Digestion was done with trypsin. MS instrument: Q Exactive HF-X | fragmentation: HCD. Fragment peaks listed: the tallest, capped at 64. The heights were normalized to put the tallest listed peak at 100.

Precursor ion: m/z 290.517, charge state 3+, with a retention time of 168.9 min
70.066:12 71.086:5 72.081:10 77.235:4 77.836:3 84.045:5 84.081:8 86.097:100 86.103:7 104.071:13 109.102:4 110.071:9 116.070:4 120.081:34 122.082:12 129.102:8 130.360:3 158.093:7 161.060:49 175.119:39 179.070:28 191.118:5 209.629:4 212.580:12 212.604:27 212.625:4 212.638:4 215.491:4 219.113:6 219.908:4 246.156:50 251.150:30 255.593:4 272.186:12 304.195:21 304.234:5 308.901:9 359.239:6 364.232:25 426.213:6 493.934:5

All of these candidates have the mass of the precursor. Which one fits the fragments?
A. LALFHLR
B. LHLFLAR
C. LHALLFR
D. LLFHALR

(B)
Matching b and y ions: 1 for A, 5 for B, 2 for C and 2 for D.

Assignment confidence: probable, 90%
Fragment annotation: 86.10 = imm L/I, 246.16 = y2, 175.12 = y1, 120.08 = imm F, 251.15 = b2, 364.23 = b3, 110.07 = imm H, 158.09 = y1-NH3, 359.24 = y3